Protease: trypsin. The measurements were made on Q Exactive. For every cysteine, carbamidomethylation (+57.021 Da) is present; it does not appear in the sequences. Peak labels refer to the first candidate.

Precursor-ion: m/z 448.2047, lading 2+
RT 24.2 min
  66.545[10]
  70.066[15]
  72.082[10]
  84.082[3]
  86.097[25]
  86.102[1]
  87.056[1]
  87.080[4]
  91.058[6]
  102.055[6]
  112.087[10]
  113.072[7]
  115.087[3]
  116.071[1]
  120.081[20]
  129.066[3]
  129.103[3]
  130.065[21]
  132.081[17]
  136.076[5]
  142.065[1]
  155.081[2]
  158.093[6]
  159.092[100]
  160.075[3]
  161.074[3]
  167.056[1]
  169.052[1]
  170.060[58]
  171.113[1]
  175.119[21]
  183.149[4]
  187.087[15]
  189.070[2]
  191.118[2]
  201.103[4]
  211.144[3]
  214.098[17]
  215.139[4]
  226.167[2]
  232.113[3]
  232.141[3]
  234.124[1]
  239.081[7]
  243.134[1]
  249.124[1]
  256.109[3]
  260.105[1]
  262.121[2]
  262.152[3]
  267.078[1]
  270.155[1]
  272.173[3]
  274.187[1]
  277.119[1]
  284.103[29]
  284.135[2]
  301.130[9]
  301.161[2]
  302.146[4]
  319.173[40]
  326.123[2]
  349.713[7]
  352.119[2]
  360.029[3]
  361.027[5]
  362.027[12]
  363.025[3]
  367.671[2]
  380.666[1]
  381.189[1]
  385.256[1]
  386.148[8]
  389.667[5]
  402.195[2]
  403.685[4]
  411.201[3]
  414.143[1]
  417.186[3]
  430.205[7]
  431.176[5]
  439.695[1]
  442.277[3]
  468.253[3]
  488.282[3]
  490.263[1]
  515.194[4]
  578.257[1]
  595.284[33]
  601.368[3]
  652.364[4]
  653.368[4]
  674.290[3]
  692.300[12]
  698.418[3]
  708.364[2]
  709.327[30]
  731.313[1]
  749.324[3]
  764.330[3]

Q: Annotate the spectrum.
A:
- y1 +R, 175.119
- y2 +S, 262.152
- y3 +G, 319.173
- y5 +FE, 595.284
- y6 +N, 709.327
- b2 +WN, 301.130
- y1-NH3, 158.093
- y3-H2O, 301.161
- y3-NH3, 302.146
- y4-H2O, 430.205
- y5-NH3, 578.257
- y6-NH3, 692.300
- b2-NH3, 284.103
- b3-NH3, 431.176
- p-NH3++, 439.695
- NF-CO internal, 234.124
- FE-CO internal, 249.124
- NF internal, 262.121
- FE internal, 277.119
- imm N, 87.056
- imm E, 102.055
- imm R-NH3, 112.087
- imm F, 120.081
- imm W, 159.092

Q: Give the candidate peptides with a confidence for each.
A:
- WNFEGSR: 0.99

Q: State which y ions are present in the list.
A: y1, y2, y3, y5 and y6.

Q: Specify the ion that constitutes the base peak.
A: The peak at m/z 159.092 comes from imm W, that is, the immonium ion of tryptophan.

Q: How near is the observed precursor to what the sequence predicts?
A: From the calculated m/z, 448.2065, an error of -4.0 ppm follows.

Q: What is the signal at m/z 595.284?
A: m/z 595.284 is due to y5, that is, the last 5 residues (FEGSR), charge 1+.